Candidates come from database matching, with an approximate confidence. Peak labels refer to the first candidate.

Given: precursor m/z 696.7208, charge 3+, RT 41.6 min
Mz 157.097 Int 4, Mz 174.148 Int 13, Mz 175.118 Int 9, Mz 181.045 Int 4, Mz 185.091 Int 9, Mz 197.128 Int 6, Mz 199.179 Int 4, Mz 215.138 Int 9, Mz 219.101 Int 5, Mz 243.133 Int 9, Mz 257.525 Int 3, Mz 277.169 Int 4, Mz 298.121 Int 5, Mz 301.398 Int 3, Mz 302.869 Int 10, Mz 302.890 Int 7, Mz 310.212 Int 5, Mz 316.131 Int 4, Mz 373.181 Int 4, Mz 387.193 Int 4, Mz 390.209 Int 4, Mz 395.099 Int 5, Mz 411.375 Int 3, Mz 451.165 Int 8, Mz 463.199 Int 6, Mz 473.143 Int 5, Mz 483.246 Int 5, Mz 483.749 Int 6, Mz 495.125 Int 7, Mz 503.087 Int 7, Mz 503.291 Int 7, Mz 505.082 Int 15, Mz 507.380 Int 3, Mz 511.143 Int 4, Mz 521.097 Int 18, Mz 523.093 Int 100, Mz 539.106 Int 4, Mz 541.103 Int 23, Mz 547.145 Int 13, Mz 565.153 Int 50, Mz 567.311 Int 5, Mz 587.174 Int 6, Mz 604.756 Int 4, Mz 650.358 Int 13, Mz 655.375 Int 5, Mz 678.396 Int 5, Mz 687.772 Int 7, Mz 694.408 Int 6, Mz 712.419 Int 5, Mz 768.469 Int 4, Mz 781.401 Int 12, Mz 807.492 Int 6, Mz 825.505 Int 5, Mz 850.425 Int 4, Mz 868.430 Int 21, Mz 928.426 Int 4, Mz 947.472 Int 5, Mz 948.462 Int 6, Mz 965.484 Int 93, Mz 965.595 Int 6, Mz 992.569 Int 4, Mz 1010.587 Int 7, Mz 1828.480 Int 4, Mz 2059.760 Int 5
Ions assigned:
y1 +R	175.118
y3 +NT	390.209
y4 +I	503.291
y5 +F	650.358
y6 +M	781.401
y7 +S	868.430
y8 +P	965.484
y8 2+	483.246
b2 +EL	243.133
b6	712.419
b7 +L	825.505
b9 +NA	1010.587
y3-NH3	373.181
y7-H2O	850.425
y8-H2O	947.472
y8-NH3	948.462
b6-H2O	694.408
b7-H2O	807.492
b9-H2O	992.569
a2	215.138
int. PSM-H2O	298.121
int. PSM	316.131
int. PSMF	463.199
y8 2+ 13C	483.749
Plausible peptides:
#1 ELIKDLLNALPSMFINTR (99%)
Mods: none | Calculated mass: 2087.1449 Da | Precursor error: -2.1 ppm | Intensity explained: 39% | Source protein: SEC24 homolog B, COPII coat complex component (Sec24b, Q80ZX0) | Location: 750-767 | Residues the ladder does not order: E1-L2, I3-L6, N8-A9, N16-T17

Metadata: Sample from Mus musculus. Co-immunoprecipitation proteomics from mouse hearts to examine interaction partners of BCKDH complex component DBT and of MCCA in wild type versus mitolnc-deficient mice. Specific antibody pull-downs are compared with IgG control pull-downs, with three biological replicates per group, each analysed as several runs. Cleavage enzyme: trypsin. Fragmentation: HCD; instrument: Q Exactive.